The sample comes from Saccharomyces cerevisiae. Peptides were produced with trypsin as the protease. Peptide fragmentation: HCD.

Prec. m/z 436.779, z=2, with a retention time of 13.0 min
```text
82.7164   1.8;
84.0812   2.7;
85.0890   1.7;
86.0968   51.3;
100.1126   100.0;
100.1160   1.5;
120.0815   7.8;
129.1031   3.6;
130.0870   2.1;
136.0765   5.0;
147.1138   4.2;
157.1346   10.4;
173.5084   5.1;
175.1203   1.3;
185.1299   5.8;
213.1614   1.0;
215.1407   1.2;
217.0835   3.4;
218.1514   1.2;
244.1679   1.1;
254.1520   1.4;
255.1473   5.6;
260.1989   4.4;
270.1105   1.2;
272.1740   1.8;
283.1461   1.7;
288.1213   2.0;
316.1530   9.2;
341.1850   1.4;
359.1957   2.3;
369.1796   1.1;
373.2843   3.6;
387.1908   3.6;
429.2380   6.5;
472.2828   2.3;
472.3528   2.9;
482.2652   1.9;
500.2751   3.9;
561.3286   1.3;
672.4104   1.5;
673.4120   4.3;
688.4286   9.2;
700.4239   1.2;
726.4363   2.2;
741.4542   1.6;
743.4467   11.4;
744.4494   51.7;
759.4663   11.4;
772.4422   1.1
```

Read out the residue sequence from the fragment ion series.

Given a precursor m/z of 436.779 and a charge of 2+, the neutral mass equals 871.543 Da.

y series read C-terminus first; origin at water plus a proton (19.018):
y1 147.1138: +128.0960 = K
y2 260.1989: +113.0851 = L/I
y3 373.2843: +113.0854 = L/I
y ion 744.4494: +371.1651 = an unread stretch
The whole peptide (MH+) lies 128.10 above the last y ion, matching K

With a proton (1.007) as the starting point, the b ladder from the N-terminus reads:
b ion 387.1908: +386.1835 = an unread stretch
b ion 500.2751: +113.0843 = L/I
Subtract the last b ion from the whole peptide (MH+, less water): 354.27 = an unread stretch

Joining the ladders at b 387.1908 and y 744.4494: 258.08 = possibly E + E

Result: K[gap 258.08]LLLK, incomplete where a mass is shown. L is written for L/I.

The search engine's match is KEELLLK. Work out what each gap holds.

EE weighs 258.085, for the gap of 258.08.
The peptide's calculated mass is 871.538 Da.

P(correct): 95%
Matched peaks: 84.08 -> immonium K-NH3 | 86.10 -> immonium L/I | 129.10 -> y1-H2O+ | 130.09 -> y1-NH3+ | 147.11 -> y1+ | 260.20 -> y2+ | 359.20 -> a3+ | 369.18 -> b3-H2O+ | 373.28 -> y3+ | 387.19 -> b3+ | 472.28 -> a4+ | 482.27 -> b4-H2O+ | 500.28 -> b4+ | 744.45 -> y6+